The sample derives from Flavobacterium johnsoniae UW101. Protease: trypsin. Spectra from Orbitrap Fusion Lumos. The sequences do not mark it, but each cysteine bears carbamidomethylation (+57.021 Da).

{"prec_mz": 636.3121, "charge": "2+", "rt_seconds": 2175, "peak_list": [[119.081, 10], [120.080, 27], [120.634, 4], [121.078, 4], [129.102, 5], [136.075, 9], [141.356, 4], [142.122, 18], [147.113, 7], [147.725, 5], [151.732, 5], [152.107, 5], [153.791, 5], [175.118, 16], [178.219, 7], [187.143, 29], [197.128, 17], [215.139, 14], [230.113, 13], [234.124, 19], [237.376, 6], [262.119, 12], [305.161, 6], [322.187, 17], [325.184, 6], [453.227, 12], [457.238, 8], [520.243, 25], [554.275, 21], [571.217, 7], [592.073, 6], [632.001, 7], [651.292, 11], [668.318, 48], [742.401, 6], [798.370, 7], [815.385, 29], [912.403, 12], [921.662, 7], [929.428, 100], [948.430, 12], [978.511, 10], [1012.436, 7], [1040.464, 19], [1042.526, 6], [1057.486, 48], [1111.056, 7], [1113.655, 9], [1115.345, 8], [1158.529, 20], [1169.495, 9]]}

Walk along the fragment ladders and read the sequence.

For the precursor at m/z 636.3121 in charge state 2+, the neutral mass is 1270.610 Da.

From the C-terminus, the y series, with water plus one proton (19.018) as its origin:
y1 175.118: +156.100 = R
y2 322.187: +147.069 = F
y3 453.227: +131.040 = M
y4 554.275: +101.048 = T
y5 668.318: +114.043 = N
y6 815.385: +147.067 = F
y7 929.428: +114.043 = N
y8 1057.486: +128.058 = Q
y9 1158.529: +101.043 = T
MH+ - last y ion: 113.09 = L/I

b series, read from the N-terminus, starting from a proton (1.007):
b2 215.139: +214.132 = possibly L/I + T (order not shown)
b4 457.238: +242.099 = possibly N + Q (order not shown)

Match = ITQNFNTMFR, mass (calc.) = 1270.613 Da. These steps cannot tell L from I.

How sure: 99%
Peak labels: y7 = 929.43 | y5 = 668.32 | y8 = 1057.49 | y6 = 815.39 | a2 = 187.14 | immonium F = 120.08 | y8-H2O 2+ = 520.24 | y4 = 554.28 | y9 = 1158.53 | NF-CO internal = 234.12 | y8-NH3 = 1040.46 | y2 = 322.19 | b2-H2O = 197.13 | y1 = 175.12 | b2 = 215.14 | TQ internal = 230.11 | y7-NH3 = 912.40 | NF internal = 262.12 | y3 = 453.23 | y5-NH3 = 651.29 | b4 = 457.24 | y2-NH3 = 305.16 | b3-H2O = 325.18